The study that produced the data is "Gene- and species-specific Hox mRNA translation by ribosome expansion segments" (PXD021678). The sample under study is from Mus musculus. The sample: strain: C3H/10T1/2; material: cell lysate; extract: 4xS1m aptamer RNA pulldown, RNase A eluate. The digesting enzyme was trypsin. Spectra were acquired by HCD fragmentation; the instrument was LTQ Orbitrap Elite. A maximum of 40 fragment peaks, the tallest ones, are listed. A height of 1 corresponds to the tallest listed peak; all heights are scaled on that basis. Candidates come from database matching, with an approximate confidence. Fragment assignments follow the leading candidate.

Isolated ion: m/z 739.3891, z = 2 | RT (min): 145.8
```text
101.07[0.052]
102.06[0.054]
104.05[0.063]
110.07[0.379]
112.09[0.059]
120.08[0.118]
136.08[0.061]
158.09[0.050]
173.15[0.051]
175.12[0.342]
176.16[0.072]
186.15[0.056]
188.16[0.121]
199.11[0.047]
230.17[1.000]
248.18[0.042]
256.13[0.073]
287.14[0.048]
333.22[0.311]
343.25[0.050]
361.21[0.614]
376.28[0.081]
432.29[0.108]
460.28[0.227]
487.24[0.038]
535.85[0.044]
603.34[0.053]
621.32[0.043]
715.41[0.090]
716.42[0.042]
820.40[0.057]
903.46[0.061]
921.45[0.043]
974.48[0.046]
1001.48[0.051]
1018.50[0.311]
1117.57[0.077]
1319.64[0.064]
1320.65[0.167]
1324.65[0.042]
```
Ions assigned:
175.12 → y1
820.40 → y8
921.45 → y9
1018.50 → y10
1117.57 → y11
361.21 → b1
460.28 → b2
715.41 → b5
903.46 → b7
158.09 → y1-NH3
287.14 → y2-NH3
1001.48 → y10-NH3
333.22 → a1
432.29 → a2
199.11 → int(PT)
256.13 → int(PTG)
102.06 → immonium E
104.05 → immonium M
112.09 → immonium R-NH3
230.17 → cleaved tag
Best candidate: [+229.1629]-MVPTGMGASLER
Match confidence: near certain
Modified residues: a TMT 6/10/11-plex tag on the N-terminus
Formula: C59[13C]4H109N16[15N]O19S2
Intensity explained: 69%
Bonds covered: 7 of 11
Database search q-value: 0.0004
Taxon: Mus musculus
Neutral mass: 1476.764 Da
Residues whose order the peaks leave open: M6-G7, A8-E11